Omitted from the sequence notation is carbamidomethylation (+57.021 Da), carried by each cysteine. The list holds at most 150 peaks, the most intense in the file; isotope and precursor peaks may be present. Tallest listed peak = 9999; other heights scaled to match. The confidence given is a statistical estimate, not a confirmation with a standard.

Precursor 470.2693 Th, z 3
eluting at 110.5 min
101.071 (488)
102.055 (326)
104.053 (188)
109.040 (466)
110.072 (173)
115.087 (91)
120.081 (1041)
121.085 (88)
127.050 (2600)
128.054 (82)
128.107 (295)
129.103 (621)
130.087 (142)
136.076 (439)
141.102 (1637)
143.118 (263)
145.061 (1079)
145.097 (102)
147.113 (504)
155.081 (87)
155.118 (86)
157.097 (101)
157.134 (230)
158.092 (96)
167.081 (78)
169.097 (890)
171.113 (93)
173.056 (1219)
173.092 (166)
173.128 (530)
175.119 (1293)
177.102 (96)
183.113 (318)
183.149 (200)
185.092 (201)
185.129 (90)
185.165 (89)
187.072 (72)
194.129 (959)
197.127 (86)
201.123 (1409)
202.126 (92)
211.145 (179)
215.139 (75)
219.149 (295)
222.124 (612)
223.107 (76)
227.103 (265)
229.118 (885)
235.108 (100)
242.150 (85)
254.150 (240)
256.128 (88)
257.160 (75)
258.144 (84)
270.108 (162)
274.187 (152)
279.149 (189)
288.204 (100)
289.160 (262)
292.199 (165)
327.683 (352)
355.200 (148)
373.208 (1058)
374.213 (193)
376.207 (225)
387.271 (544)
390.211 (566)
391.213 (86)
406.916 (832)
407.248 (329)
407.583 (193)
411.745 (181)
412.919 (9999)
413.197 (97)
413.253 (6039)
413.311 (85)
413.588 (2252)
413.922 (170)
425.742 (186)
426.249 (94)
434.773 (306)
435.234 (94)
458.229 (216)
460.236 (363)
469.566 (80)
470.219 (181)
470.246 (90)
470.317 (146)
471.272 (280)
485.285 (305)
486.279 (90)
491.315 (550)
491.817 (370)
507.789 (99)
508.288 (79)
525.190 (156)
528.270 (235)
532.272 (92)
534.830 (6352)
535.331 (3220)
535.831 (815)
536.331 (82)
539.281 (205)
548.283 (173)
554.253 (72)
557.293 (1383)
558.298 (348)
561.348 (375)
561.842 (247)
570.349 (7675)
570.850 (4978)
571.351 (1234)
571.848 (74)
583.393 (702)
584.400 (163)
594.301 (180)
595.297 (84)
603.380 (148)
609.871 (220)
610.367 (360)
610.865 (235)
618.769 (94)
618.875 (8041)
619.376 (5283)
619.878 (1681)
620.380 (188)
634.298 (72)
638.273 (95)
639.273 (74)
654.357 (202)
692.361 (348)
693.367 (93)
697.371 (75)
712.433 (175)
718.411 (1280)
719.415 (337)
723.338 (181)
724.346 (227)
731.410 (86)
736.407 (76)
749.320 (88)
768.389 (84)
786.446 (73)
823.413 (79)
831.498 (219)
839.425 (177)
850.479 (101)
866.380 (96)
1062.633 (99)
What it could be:
* GDPASLREPVLVR (confidence 99%)
Modified residues: none | Chemical formula: C61H105N19O19 | Calculated monoisotopic mass: 1407.7834 Da | Share of listed intensity explained: 73% | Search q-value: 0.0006 | Precursor neutral mass: 1407.786 Da
Fragment ions: y1 175.119, y2 274.187, y3 387.271, y5 583.393, y5²⁺ 292.199, y6 712.433, y7²⁺ 434.773, y8²⁺ 491.315, y9²⁺ 534.830, y10²⁺ 570.349, y11²⁺ 618.875, y11³⁺ 412.919, b2 173.056, b3 270.108, y1-NH3 158.092, y2-NH3 257.160, y10-H2O²⁺ 561.348, y11-H2O²⁺ 609.871, y11-NH3²⁺ 610.367, a2 145.061, PA-CO internal 141.102, PA internal 169.097, SL-CO internal 173.128, SL-H2O internal 183.113, PV internal 197.127, SL internal 201.123, EP internal 227.103, PAS internal 256.128, PASLRE internal 654.357, immonium E 102.055, SL internal isotope 202.126, y11³⁺ isotope 413.253, y11³⁺ 2nd isotope 413.588, y11³⁺ 3rd isotope 413.922, y8²⁺ isotope 491.817, y9²⁺ isotope 535.331, y9²⁺ 2nd isotope 535.831, y9²⁺ 3rd isotope 536.331, y10²⁺ isotope 570.850, y10²⁺ 2nd isotope 571.351, y10²⁺ 3rd isotope 571.848, y5 isotope 584.400, y11-NH3²⁺ isotope 610.865, y11²⁺ isotope 619.376, y11²⁺ 2nd isotope 619.878, y11²⁺ 3rd isotope 620.380

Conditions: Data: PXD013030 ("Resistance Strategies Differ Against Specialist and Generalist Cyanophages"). Proteolysis was carried out with trypsin. MS2 spectra: HCD, acquired on Q Exactive.